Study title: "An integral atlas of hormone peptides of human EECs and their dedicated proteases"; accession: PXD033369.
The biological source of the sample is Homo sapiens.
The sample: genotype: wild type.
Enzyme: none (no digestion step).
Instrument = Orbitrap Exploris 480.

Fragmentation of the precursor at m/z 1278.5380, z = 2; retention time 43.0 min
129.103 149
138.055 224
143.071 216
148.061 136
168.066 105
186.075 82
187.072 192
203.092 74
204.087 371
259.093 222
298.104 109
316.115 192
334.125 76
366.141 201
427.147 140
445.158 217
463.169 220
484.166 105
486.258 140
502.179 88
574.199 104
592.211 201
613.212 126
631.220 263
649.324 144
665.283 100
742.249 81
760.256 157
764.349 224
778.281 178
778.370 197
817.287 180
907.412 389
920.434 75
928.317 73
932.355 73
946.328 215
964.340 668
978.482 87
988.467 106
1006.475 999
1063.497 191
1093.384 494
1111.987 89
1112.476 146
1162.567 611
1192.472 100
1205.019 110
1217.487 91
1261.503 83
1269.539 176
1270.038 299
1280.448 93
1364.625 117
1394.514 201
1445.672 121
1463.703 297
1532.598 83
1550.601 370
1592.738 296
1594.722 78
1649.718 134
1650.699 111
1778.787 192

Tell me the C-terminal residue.
Glutamate, written E.

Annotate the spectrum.
y1 +E 148.061 | y3 +GE 334.125 | y4 +E 463.169 | y5 +E 592.211 | y7 +GE 778.281 | y9 +GE 964.340 | y10 +E 1093.384 | y13 +DSV 1394.514 | y15 +GV 1550.601 | b4 486.258 | b5 +Y 649.324 | b6 +E 778.370 | b7 +E 907.412 | b8 +V 1006.475 | b9 +G 1063.497 | b10 +V 1162.567 | b12 +DS 1364.625 | b13 +V 1463.703 | b14 +E 1592.738 | b20 2+ 1111.987 | b22 2+ +GE 1205.019 | y2-H2O 259.093 | y3-H2O 316.115 | y4-H2O 445.158 | y5-H2O 574.199 | y9-H2O 946.328 | y15-H2O 1532.598 | b8-H2O 988.467 | b13-H2O 1445.672 | a8 978.482 | prec-H2O 2+ 1269.539 | prec-NH3 2+ 1270.038 | internal EG 187.072

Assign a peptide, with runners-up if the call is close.
LEKDYEEVGVDSVEGEGEEEGEE
Reliability: confident, 99%

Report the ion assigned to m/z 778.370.
m/z: 778.370 | Ion: b6 | Description: the first 6 residues (LEKDYE), charge 1+

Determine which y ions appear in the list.
y1, y3, y4, y5, y7, y9, y10, y13 and y15.

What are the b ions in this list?
b4, b5, b6, b7, b8, b9, b10, b12, b13, b14, b20 and b22.